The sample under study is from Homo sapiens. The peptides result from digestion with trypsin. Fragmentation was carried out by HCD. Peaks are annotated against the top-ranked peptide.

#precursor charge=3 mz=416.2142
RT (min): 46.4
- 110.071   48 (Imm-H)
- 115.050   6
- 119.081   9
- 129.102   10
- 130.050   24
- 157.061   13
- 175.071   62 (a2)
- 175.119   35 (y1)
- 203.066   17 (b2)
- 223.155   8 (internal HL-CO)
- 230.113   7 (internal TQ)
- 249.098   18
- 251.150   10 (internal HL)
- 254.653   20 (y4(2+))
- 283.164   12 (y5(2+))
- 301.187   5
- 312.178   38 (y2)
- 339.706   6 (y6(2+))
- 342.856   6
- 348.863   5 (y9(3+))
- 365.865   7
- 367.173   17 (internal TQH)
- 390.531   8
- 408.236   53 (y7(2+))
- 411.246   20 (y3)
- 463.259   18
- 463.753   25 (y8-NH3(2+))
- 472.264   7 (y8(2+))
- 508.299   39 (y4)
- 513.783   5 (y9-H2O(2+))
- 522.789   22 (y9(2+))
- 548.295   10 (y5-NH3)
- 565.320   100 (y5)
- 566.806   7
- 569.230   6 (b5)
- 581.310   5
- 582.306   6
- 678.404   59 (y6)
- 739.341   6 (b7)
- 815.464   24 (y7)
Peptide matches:
* N[Deamidated]STQHLGPVHR | confident
Elemental formula: C52H83N19O17
Calculated monoisotopic mass: 1245.6214 Da
Mass error: -0.5 ppm
Explained intensity: 82%
Bonds covered: 9 of 10
Source protein: Nck-associated protein 1-like (NCKAP1L, P55160)
Position in protein: 69-79
Species: Homo sapiens
Neutral mass: 1245.621 Da